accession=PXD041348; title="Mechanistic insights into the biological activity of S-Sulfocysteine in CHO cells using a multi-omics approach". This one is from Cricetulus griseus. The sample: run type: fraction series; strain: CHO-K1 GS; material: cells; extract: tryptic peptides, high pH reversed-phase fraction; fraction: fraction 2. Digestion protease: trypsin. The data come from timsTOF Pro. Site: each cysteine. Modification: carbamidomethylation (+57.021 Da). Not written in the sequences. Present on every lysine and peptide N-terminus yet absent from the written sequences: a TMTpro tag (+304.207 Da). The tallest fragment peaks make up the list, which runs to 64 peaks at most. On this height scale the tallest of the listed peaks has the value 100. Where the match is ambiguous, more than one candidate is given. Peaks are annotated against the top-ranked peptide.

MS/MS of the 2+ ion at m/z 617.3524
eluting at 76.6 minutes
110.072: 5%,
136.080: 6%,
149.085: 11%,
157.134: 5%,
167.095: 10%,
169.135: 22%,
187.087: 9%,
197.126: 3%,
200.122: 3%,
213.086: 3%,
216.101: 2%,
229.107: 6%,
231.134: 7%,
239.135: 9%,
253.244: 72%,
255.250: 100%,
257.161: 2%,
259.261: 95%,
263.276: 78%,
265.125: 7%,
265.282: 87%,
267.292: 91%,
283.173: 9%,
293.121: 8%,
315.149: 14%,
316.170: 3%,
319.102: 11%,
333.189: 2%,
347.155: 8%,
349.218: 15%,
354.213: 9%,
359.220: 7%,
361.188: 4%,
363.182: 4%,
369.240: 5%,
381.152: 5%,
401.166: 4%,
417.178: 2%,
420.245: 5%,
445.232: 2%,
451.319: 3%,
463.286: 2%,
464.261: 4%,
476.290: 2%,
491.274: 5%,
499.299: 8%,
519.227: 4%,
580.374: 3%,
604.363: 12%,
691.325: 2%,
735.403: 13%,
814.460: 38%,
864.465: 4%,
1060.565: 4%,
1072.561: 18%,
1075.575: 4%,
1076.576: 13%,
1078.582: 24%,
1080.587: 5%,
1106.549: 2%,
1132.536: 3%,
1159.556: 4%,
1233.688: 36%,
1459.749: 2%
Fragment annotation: 499.299 y4, 814.460 y7 +ALM, 420.245 b1 +D, 491.274 b2 +A, 604.363 b3 +L, 735.403 b4 +M, 257.161 y2-NH3, 354.213 y3-NH3, 463.286 a2, 1233.688 precursor
Top hit: DALMQPVR
ID confidence: highly likely, 90%
PTMs: only the fixed ones | Error: +2.5 ppm | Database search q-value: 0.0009 | Measured neutral mass: 1232.690 Da | Stretches of unproven order: Q5-R8